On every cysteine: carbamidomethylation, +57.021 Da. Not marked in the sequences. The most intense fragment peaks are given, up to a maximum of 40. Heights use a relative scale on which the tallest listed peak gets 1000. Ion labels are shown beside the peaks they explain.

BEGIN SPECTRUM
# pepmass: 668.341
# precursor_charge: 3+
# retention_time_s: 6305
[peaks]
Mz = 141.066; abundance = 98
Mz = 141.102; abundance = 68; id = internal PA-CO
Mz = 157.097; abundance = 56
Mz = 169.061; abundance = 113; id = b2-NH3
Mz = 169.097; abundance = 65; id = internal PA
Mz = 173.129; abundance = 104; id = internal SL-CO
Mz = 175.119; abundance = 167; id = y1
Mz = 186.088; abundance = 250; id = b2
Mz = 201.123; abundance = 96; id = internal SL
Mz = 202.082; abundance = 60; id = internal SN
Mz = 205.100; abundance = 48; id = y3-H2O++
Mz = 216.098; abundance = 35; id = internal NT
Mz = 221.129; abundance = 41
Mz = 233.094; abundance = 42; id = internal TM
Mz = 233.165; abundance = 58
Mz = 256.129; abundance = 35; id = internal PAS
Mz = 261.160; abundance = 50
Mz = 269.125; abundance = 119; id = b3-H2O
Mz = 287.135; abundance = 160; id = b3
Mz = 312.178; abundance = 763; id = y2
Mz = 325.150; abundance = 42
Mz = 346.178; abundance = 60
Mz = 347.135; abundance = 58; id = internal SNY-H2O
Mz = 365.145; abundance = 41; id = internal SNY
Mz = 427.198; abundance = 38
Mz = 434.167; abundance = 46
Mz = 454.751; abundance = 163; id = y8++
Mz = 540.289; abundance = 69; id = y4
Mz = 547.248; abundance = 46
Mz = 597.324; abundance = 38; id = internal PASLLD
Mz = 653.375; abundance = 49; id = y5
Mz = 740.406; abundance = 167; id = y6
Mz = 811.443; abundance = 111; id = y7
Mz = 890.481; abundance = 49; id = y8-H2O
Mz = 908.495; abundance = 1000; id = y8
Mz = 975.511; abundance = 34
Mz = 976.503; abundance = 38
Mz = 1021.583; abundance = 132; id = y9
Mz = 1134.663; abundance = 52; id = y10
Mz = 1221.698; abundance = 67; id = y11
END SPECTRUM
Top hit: ANTMSNYSLLPASLLDHR
P(correct): 0.99
PTMs: none
Molecular formula: C86H139N25O28S
Explained intensity: 87%
Source protein: Sulfotransferase 2B1 (Sult2b1, O35400)
Residues: 248-265
Neutral mass: 2002.001 Da

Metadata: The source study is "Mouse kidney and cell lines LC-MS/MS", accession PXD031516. The sample was prepared from Mus musculus. Proteolytic enzyme: trypsin. These are HCD spectra.